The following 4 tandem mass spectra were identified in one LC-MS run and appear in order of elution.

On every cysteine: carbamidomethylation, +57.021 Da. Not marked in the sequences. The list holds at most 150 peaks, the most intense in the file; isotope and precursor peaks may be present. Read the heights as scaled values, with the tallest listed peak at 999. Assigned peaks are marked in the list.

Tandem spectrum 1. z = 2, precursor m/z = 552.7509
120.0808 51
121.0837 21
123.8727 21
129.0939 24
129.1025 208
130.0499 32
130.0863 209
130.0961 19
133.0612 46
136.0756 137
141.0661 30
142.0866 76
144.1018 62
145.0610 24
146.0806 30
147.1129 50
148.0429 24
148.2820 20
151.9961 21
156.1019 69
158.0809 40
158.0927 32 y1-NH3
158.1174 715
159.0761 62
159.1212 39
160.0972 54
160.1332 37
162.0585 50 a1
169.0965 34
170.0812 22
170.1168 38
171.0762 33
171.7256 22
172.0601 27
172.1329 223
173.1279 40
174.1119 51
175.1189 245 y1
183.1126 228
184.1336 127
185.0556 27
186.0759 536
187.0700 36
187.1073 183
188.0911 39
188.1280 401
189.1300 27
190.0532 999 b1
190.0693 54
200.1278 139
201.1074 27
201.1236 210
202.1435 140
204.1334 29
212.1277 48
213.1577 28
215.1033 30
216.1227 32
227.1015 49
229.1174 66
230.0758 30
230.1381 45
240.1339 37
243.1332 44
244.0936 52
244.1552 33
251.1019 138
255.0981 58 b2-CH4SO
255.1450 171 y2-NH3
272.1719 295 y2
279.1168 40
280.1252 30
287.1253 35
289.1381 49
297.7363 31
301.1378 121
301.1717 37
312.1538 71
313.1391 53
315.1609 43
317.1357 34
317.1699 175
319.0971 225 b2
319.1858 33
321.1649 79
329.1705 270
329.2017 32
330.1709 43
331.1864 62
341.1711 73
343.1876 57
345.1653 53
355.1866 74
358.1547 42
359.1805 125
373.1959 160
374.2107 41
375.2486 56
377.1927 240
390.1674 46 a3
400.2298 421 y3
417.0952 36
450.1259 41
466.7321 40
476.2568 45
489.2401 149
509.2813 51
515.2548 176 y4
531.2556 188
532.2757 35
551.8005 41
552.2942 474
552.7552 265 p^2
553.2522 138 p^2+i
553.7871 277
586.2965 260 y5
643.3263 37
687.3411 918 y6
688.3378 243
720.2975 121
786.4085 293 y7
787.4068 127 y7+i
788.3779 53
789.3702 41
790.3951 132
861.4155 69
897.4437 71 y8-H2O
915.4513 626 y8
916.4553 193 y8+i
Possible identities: {"[+42.0106]-M[+15.9949]EVTADQPR": 0.99}
Precursor neutral mass: 1103.487 Da

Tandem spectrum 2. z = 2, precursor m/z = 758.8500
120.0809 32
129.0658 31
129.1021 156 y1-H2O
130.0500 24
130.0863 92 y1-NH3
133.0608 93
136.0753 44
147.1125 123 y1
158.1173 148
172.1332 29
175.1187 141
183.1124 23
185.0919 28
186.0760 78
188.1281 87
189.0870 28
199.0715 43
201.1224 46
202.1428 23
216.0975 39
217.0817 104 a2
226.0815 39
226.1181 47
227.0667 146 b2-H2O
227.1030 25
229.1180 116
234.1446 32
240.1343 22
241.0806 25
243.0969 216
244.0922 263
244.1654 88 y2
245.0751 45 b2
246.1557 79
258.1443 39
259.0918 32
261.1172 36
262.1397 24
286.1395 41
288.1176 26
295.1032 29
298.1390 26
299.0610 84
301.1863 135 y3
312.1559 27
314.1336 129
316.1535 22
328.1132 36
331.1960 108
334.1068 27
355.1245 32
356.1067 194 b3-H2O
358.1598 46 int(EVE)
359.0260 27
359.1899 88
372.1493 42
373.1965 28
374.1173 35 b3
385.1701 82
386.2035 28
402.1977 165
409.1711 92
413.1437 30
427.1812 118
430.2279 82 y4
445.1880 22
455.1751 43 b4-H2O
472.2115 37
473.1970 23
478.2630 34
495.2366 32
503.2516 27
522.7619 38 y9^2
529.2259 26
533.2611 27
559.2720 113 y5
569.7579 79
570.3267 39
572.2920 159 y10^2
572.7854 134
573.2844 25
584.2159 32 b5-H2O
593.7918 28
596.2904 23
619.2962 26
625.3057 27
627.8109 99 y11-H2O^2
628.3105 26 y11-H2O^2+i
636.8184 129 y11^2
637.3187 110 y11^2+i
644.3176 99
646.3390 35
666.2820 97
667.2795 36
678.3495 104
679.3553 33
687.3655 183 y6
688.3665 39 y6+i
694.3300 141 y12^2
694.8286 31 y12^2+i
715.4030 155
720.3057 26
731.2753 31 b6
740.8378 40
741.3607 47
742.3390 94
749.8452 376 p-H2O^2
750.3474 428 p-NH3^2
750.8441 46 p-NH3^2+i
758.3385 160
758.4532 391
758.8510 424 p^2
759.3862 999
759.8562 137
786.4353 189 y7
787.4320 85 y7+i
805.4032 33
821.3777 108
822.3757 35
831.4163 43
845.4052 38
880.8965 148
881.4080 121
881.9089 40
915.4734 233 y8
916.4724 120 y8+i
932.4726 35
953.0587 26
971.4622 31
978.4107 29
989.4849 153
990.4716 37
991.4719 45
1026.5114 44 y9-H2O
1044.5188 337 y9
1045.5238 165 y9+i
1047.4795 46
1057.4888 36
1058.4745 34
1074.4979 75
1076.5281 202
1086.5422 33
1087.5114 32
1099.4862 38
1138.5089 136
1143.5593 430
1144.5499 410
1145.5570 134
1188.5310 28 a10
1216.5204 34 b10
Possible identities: {"EN[+0.9840]EVEEVKEEGPK": 0.99}
Precursor neutral mass: 1515.685 Da

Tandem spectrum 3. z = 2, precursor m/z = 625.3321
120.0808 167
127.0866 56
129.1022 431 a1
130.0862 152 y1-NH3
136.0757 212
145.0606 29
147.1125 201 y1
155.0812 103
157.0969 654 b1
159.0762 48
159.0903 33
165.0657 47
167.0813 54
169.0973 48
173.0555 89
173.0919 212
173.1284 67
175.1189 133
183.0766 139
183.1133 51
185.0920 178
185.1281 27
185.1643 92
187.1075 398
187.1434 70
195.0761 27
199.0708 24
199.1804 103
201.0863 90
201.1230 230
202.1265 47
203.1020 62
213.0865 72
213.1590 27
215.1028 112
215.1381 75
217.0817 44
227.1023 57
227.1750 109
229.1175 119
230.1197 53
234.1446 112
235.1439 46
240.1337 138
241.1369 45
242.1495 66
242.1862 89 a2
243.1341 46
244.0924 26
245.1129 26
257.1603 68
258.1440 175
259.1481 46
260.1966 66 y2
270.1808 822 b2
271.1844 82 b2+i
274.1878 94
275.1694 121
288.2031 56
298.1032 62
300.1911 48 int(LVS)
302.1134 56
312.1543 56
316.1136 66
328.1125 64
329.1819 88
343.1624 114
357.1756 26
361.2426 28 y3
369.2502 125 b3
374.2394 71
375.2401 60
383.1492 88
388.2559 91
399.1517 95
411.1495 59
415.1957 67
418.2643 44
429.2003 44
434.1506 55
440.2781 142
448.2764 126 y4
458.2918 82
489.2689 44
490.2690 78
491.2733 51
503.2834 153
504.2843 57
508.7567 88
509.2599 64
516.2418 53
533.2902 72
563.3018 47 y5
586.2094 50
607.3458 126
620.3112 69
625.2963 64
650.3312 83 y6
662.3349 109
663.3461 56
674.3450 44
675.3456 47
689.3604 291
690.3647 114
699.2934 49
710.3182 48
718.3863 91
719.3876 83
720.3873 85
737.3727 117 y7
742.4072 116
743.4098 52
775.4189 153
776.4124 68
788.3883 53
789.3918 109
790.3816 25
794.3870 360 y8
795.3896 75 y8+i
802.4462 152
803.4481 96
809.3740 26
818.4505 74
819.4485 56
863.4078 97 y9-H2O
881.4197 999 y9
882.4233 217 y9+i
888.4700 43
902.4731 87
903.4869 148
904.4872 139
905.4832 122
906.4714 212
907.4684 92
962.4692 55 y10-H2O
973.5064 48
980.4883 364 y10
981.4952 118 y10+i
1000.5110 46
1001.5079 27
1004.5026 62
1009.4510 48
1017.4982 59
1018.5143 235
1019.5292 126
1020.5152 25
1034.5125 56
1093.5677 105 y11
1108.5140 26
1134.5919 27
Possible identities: {"[+43.0058]-LLVSGSSDSTLK": 0.99}
Precursor neutral mass: 1248.650 Da

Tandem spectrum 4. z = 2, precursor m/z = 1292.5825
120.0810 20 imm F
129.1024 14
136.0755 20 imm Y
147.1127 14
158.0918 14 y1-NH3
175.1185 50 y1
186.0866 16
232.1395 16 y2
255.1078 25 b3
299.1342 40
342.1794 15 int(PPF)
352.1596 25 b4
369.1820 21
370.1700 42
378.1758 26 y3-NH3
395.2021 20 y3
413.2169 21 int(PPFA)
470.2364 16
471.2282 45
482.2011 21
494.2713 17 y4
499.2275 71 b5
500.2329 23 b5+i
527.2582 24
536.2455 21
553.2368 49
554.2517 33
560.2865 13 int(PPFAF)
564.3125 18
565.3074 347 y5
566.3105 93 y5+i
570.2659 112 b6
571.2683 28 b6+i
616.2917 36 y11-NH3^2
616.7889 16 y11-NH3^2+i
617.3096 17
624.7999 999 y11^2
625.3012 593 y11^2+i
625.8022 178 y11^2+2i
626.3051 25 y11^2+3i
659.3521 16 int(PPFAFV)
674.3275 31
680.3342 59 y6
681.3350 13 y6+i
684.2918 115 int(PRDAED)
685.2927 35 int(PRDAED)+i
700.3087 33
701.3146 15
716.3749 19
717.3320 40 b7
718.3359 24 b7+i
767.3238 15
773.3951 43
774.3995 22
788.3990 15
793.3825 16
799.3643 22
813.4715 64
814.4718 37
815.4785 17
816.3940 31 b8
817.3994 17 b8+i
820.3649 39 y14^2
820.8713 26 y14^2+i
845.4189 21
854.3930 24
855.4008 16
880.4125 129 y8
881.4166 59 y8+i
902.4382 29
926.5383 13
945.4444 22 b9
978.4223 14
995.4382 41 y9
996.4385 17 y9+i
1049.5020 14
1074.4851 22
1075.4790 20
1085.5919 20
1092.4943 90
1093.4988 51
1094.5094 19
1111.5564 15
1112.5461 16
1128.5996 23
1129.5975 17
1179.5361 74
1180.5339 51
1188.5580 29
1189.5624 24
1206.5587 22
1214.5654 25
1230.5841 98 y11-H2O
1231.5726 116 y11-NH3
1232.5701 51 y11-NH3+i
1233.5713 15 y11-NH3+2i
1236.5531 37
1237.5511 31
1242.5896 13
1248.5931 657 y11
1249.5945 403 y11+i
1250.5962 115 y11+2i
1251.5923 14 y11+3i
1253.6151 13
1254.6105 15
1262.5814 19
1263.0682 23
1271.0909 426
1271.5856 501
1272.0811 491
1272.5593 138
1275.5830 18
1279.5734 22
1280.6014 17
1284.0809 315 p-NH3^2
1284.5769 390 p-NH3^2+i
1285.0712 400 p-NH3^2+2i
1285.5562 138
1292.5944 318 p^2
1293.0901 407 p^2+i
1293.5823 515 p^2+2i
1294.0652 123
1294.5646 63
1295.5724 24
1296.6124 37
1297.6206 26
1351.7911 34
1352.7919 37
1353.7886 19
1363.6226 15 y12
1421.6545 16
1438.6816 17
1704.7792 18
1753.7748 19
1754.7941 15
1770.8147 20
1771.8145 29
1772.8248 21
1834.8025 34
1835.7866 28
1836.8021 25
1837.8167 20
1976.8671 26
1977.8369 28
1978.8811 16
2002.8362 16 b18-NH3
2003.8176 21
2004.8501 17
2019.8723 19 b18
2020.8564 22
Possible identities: {"[+43.0058]-GGPPFAFVEFEDPRDAEDAVYGR": 0.99}
Precursor neutral mass: 2583.150 Da

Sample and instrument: Taxonomy: Homo sapiens. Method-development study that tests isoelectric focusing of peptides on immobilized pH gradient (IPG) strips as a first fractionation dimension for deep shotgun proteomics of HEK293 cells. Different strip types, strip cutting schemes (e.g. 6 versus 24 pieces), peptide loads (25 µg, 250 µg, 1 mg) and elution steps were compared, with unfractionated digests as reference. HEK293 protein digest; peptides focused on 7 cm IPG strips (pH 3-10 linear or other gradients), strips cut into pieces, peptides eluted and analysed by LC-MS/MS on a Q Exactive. Experimental condition: run type: fraction series; strain: HEK293; material: cells; dose: 250 µg peptide; fraction: 01. Proteins were cut into peptides with trypsin. Fragmentation was carried out by HCD.